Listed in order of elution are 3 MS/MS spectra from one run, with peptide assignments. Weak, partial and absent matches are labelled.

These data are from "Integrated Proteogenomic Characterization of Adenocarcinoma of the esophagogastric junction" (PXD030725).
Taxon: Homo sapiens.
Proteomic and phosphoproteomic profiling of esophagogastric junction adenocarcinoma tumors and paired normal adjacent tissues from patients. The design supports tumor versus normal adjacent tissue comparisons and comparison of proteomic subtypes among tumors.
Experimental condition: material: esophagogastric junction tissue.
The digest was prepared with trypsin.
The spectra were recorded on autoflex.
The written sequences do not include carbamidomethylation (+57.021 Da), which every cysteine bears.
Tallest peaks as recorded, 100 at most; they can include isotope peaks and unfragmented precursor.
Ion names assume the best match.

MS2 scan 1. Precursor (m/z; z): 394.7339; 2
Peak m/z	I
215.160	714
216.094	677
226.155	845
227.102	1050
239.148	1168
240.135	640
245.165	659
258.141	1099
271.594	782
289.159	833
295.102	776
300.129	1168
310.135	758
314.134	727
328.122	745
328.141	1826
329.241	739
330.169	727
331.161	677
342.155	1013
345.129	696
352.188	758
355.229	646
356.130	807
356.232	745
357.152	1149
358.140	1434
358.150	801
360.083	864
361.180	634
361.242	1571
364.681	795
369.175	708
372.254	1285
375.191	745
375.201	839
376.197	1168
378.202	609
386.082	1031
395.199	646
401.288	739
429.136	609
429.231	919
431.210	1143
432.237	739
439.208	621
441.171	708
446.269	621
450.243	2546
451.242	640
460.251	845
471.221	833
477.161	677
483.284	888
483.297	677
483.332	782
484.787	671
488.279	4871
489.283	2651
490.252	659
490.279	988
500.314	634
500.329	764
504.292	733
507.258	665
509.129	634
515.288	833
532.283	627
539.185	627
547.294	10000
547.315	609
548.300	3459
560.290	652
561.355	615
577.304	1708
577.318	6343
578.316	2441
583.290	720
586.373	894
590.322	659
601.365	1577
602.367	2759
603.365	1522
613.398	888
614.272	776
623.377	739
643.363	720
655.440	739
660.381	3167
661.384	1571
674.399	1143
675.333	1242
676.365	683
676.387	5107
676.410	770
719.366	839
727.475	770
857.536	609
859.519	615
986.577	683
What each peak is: none
Leading candidate: unidentified

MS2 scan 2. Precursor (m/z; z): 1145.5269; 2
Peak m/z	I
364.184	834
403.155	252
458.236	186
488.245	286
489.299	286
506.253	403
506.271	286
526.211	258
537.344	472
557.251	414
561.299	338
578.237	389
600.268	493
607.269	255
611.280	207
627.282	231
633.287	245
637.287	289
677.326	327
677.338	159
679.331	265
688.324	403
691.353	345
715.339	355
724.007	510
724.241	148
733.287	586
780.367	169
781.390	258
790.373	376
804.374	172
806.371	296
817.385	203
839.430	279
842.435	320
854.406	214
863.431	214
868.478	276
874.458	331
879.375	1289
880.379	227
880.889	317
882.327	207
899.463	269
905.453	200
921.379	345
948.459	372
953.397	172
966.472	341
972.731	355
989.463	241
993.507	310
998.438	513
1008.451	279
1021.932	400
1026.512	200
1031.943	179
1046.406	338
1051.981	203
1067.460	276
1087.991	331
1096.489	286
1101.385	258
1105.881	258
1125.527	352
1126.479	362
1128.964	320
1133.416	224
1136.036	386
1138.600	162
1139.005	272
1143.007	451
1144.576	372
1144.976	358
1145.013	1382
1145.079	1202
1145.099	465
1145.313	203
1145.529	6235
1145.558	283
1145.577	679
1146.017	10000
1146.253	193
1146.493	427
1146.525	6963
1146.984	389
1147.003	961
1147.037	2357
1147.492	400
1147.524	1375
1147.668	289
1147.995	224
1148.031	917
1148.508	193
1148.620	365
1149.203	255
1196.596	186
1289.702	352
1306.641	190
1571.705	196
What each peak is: none
Leading candidate: no peptide assigned

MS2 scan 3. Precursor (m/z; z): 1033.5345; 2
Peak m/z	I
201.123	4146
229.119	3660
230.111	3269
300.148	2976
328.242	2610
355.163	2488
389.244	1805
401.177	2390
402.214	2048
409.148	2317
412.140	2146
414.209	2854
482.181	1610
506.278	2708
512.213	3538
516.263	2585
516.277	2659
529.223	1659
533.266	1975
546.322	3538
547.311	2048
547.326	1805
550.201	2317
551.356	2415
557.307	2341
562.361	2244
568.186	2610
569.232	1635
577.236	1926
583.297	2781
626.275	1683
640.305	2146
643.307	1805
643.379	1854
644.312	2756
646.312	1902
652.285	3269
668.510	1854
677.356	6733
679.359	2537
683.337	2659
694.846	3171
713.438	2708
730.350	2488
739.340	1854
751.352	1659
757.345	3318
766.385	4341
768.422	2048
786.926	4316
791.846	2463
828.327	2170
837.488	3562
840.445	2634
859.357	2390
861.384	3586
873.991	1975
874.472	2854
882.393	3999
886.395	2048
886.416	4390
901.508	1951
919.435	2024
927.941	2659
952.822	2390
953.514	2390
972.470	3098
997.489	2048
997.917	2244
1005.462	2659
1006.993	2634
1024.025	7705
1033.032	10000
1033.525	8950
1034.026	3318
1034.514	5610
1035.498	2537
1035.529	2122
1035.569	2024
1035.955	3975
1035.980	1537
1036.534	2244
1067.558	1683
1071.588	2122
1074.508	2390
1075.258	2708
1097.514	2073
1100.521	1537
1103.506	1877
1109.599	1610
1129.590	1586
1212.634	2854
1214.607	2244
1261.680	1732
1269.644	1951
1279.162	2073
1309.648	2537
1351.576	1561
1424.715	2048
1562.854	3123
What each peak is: none
Leading candidate: unidentified